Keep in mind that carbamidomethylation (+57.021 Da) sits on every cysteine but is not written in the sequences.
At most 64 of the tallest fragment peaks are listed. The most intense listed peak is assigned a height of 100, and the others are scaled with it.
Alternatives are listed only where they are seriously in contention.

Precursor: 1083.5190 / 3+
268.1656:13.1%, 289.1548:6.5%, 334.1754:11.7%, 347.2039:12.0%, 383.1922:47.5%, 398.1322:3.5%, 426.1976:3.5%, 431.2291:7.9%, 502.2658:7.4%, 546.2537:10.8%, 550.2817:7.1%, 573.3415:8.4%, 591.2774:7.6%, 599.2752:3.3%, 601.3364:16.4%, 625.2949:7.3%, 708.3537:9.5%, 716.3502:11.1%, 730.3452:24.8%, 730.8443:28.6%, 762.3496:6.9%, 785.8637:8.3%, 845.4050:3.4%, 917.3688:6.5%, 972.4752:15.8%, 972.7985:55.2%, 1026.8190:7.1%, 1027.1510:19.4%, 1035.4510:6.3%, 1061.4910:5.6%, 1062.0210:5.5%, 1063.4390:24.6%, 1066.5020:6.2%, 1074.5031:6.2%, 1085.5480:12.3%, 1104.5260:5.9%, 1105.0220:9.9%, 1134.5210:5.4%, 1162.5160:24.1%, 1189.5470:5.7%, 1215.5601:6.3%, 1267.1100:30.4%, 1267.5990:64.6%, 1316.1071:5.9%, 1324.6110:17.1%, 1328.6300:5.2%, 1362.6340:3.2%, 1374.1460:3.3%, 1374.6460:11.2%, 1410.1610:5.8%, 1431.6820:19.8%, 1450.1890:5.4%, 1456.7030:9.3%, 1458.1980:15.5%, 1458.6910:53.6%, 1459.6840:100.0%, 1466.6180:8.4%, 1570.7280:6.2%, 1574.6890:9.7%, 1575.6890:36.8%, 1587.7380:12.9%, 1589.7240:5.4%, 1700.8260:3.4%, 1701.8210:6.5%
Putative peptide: GIYPAVDPLDSTSTMLQPSIVGS[+27.9949]EHYDTAR - fair; alternatively GIYPAVDPLDSTSTMLQPS[+27.9949]IVGSEHYDTAR - speculative
The fragments leave the site open.
From protein: ATP synthase subunit beta (atpD, P26527) | Organism: Synechocystis sp.
Interpreted peaks (top candidate): y13 at 1459.6840; internal PAVD at 383.1922; y23^2 at 1267.1100; y13^2+i at 730.8443; y13^2 at 730.3452; y9 at 1063.4390; y10 at 1162.5160; y28^3+i at 1027.1510; y24^2 at 1324.6110; b6 at 601.3364; y27^2 at 1458.1980; internal PAV at 268.1656; y14 at 1587.7380; y3 at 347.2039; b3 at 334.1754; y20^2+i at 1105.0220; a6 at 573.3415; y14-NH3^2 at 785.8637; b4 at 431.2291; b5 at 502.2658; y5 at 625.2949; y28^3 at 1026.8190; y6 at 762.3496; y15+i at 1701.8210; y14-NH3 at 1570.7280; y24-NH3^2 at 1316.1071; y20^2 at 1104.5260; y15 at 1700.8260; y25^2 at 1374.1460; y12 at 1362.6340

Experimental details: The specimen is from Synechocystis sp. PCC 6803 substr. GT-S. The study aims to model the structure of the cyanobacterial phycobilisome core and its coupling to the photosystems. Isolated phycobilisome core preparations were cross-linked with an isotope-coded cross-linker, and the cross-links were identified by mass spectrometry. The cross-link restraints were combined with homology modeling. Conditions of this sample: treatment: BS3 chemical cross-linking. The digesting enzyme was trypsin. Run on Q Exactive HF.